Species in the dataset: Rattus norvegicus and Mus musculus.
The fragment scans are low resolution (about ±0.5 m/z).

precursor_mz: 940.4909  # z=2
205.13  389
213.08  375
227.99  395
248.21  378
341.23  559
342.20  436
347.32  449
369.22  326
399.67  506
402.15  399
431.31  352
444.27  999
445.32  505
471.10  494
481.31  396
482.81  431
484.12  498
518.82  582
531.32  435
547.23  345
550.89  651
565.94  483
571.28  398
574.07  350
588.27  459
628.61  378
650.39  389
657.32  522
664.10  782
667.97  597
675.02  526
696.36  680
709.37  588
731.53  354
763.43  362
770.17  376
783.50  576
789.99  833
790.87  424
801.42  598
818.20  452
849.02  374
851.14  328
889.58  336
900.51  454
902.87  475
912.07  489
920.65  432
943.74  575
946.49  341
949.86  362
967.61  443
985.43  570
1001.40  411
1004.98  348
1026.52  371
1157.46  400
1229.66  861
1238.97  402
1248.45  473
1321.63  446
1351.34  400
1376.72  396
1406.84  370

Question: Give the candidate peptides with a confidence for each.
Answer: LNLM(+15.99)YIDSIDLEPVTK - 99%

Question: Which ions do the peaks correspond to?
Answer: [(227.99, "b2"), (248.21, "y2"), (341.23, "b3"), (347.32, "y3"), (444.27, "y4"), (801.42, "y7"), (1001.40, "y9"), (1229.66, "y11")]

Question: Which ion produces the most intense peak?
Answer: m/z 444.27 is assigned as y4, that is, the last 4 residues (PVTK), charge 1+.

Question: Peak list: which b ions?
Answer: b2 and b3.

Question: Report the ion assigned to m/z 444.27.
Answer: m/z 444.27 corresponds to y4, i.e. the last 4 residues (PVTK), charge 1+.